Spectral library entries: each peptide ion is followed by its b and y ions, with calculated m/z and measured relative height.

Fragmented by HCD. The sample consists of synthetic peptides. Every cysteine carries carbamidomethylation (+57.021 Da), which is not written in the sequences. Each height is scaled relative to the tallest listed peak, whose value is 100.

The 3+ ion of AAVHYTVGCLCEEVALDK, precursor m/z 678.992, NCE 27
143.08 2 b2+
147.11 15 y1+
242.15 2 b3+
262.14 33 y2+
375.22 23 y3+
379.21 7 b4+
400.21 6 b8++
446.26 37 y4+
480.22 22 b9++
482.23 29 y8++
536.77 11 b10++
538.77 13 y9++
542.27 15 b5+
545.33 22 y5+
616.78 5 b11++
618.78 5 y10++
643.32 23 b6+
674.37 37 y6+
681.30 5 b12++
742.39 26 b7+
745.82 10 b13++
795.36 3 b14++
799.41 29 b8+
803.41 73 y7+
959.44 60 b9+
963.45 100 y8+
1072.52 27 b10+
1076.53 21 y9+
1232.56 4 b11+
1293.58 4 y11+
1490.64 1 b13+

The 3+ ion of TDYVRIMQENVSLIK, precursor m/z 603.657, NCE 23
147.11 2 y1+
217.08 30 b2+
260.20 2 y2+
374.70 2 b6++
380.15 6 b3+
440.22 2 b7++
460.31 5 y4+
465.77 1 y8++
504.25 3 b8++
531.29 1 y9++
559.38 3 y5+
568.77 2 b9++
625.80 2 b10++
635.31 3 b5+
665.88 13 y11++
673.42 6 y6+
675.33 2 b11++
715.41 26 y12++
748.40 4 b6+
796.95 100 y13++
802.47 9 y7+
854.46 20 y14++
879.44 3 b7+
930.53 5 y8+
1007.50 2 b8+
1061.57 1 y9+

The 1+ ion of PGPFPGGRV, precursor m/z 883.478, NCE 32
155.08 31 b2+
252.13 35 b3+
274.19 12 y2+
331.21 12 y3+
399.20 77 b4+
485.28 92 y5+
496.26 27 b5+
553.28 19 b6+
610.30 19 b7+
729.40 46 y7+
766.40 100 b8+
786.43 46 y8+

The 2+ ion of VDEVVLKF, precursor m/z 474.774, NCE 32
166.09 74 y1+
215.10 100 b2+
294.18 89 y2+
407.27 48 y3+
443.21 47 b4+
734.44 42 y6+
783.46 8 b7+
849.47 46 y7+

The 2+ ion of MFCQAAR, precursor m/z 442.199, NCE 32
175.12 11 y1+
246.16 5 y2+
279.12 7 b2+
303.14 6 y5++
317.19 15 y3+
376.68 4 y6++
439.15 2 b3+
445.25 28 y4+
605.28 100 y5+
752.35 45 y6+

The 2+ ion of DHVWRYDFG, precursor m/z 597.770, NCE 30
223.11 8 y2+
253.09 100 b2+
347.67 3 b5++
352.16 28 b3+
429.21 6 b6++
486.72 27 b7++
540.26 16 y8++
560.25 6 b8++
657.30 8 y5+
694.34 3 b5+
843.38 60 y6+
857.41 2 b6+
942.45 56 y7+
972.43 5 b7+

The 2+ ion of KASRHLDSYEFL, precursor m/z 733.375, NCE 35
132.10 19 y1+
200.14 4 b2+
279.17 48 y2+
347.21 6 b6++
404.72 20 b7++
443.27 11 b4+
448.24 30 b8++
529.77 39 b9++
594.29 100 b10++
667.83 25 b11++
693.42 14 b6+
808.44 42 b7+
895.47 11 b8+
1058.54 15 b9+
1187.58 41 b10+
1337.65 3 y11+

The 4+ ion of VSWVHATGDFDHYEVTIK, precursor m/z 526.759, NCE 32
147.11 38 y1+
187.11 23 b2+
260.20 13 y2+
305.16 1 b5++
361.24 11 y3+
373.19 7 b3+
445.24 24 y7++
460.31 7 y4+
502.76 5 y8++
544.93 74 y14+++
576.29 21 y9++
577.95 31 y15+++
589.36 11 y5+
633.80 4 y10++
639.98 20 y16+++
653.31 1 b17+++
662.31 11 y11++
668.99 100 y17+++
712.84 26 y12++
748.36 52 y13++
752.42 21 y6+
816.89 50 y14++
822.86 10 b14++
866.42 14 y15++
889.48 7 y7+
1004.50 4 y8+
1151.57 1 y9+
1323.62 2 y11+
1424.67 5 y12+
1495.71 1 y13+

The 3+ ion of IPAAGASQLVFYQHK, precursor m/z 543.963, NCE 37
147.11 29 y1+
211.14 11 b2+
282.18 6 b3+
284.17 79 y2+
288.15 5 y4++
361.68 7 y5++
412.23 18 y3+
481.28 17 b6+
568.31 6 b7+
575.29 53 y4+
696.37 63 b8+
722.36 100 y5+
809.45 9 b9+
821.43 56 y6+
934.51 23 y7+
1149.61 13 y9+

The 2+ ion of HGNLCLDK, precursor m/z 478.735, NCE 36
147.11 90 y1+
195.09 100 b2+
211.61 3 b4++
262.14 93 y2+
291.63 4 b5++
309.13 91 b3+
375.22 37 y3+
422.21 100 b4+
535.25 36 y4+
582.25 94 b5+
648.34 13 y5+
695.33 16 b6+
762.38 12 y6+
810.36 21 b7+
819.40 57 y7+

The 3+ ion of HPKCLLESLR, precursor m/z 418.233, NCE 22
175.12 7 y1+
235.12 6 b2+
262.13 4 b4++
288.20 3 y2+
309.18 4 y5++
318.67 16 b5++
363.21 2 b3+
375.24 24 y3+
439.73 7 b7++
445.74 1 y7++
504.28 86 y4+
509.79 5 y8++
523.24 2 b4+
539.79 1 b9++
558.32 100 y9++
617.36 27 y5+
636.33 10 b5+
730.45 4 y6+
749.41 2 b6+
890.48 6 y7+